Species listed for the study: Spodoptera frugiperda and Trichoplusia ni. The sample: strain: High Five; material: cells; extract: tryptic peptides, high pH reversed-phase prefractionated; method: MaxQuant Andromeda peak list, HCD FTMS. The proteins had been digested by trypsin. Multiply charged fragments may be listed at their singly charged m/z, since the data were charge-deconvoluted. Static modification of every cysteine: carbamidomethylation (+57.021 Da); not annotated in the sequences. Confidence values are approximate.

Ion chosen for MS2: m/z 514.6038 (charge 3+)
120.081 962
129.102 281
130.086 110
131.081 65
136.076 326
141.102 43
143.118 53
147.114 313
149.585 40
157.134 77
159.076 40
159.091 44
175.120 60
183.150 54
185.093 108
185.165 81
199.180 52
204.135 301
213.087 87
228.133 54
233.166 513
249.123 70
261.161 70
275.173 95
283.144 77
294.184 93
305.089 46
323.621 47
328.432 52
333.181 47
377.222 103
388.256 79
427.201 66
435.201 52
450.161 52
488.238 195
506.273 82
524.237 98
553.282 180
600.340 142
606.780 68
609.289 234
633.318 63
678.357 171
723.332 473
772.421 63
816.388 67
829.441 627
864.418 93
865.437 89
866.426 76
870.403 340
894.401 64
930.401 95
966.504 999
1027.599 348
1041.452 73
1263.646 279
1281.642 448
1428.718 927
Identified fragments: 120.081 Imm-F, 129.102 y1-H2O, 130.086 y1-NH3, 131.081 int GT-CO, 147.114 y1, 159.076 int GT, 185.093 int PD-CO, 204.135 y2, 213.087 int PD, 233.166 a2, 261.161 b2, 275.173 y3, 388.256 y4, 600.340 y6, 772.421 y8, 829.441 y9, 966.504 y10, 1263.646 y13-H2O, 1281.642 y13, 1428.718 y14
First choice: LFESVHGTAPDIAGK (very strong, 99%)
Modified residues: none
Formula: C69H108N18O22
Calculated mass: 1540.7886 Da
Precursor mass error: +0.7 ppm
Matched intensity: 60%
Observed mass: 1540.790 Da
Termini: one end was not made by the enzyme